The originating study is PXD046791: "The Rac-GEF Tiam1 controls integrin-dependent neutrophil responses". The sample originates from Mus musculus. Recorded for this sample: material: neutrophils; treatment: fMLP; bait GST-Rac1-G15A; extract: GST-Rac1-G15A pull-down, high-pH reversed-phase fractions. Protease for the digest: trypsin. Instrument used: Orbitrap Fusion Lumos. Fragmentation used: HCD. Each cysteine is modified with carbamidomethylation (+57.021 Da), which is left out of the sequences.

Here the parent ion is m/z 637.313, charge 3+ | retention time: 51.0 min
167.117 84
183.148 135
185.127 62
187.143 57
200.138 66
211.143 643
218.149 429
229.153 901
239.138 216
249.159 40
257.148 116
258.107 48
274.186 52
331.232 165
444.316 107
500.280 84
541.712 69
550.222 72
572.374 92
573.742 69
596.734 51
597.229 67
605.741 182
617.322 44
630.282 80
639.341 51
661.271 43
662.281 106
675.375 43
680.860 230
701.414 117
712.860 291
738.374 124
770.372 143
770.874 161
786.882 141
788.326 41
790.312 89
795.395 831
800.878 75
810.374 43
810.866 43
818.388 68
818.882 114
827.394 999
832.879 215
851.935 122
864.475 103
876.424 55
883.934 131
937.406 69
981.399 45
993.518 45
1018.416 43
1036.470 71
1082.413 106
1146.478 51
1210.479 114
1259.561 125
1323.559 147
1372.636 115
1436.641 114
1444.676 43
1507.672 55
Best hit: [+42.0106]-TLNDM[+15.9949]RQEYEQLIAK
Conf.: fairly high, 85%
Also possible: none
Modified residues: acetylation on the N-terminus and oxidation on M5
From protein: Keratin, type I cytoskeletal 9 (KRT9, P35527)
Position in protein: 322-336
Organism: Homo sapiens
Measured neutral mass: 1908.917 Da
Order not fixed by the main ion series: R6-Q7, A14-K15
Fragment matches:
y2: 218.149
y3: 331.232
y4: 444.316
y5: 572.374
y6: 701.414
y7: 864.475
y8: 993.518
y10++: 639.341
y11++: 712.860
y12++: 770.372
y13++: 827.394
y14++: 883.934
b2: 257.148
y2-H2O: 200.138
y11-CH4SO++: 680.860
y12-CH4SO++: 738.374
y13-CH4SO++: 795.395
y13-H2O++: 818.388
y13-NH3++: 818.882
y14-CH4SO++: 851.935
b2-H2O: 239.138
b10-NH3++: 661.271
a2: 229.153
internal IA: 185.127
internal QE: 258.107
y12++ 13C: 770.874